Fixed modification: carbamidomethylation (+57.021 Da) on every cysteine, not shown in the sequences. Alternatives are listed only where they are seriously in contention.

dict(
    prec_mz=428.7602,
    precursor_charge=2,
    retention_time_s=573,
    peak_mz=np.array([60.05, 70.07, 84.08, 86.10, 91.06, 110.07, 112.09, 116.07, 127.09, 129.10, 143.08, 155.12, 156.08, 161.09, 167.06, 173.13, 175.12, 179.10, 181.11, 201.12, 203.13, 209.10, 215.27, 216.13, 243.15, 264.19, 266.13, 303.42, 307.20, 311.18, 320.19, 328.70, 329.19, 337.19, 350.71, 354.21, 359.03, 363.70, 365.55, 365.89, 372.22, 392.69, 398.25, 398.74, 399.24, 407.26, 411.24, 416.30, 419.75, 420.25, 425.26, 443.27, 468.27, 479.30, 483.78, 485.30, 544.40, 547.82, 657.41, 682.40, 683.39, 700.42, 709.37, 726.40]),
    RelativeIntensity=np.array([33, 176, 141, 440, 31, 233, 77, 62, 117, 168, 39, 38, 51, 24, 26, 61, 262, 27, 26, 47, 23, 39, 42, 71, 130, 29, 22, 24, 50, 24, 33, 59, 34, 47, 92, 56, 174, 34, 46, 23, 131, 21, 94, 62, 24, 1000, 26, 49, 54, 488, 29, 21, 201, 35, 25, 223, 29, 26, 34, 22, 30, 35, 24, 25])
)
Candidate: (+43.01)-ISKPGRR
Match probability: 60%
Competing matches: ISK(+43.01)PGRR [30%]
The site of the modification is ambiguous.
From protein: Small ribosomal subunit protein uS8 (rpsH, A0A0S4KTV3)
Location: 79-85
Ions assigned, assuming the first:
ion	m/z
y1 +R	175.12
y4 +PGR	485.30
y4^2	243.15
y5^2 +K	307.20
y6 +S	700.42
y6^2	350.71
b6	682.40
y4-17	468.27
y6-17	683.39
b3-18	354.21
a1	129.10
a2	216.13
prec-18^2	419.75
prec-17^2	420.25
internal PGR	311.18
immonium S	60.05
immonium P	70.07
immonium K-17	84.08
immonium L/I	86.10
immonium R-17	112.09

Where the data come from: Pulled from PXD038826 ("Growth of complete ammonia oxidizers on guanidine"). The sample was taken from Candidatus Nitrospira inopinata. Proteolytic enzyme: trypsin. Note that the data were acquired on Q Exactive HF with HCD fragmentation.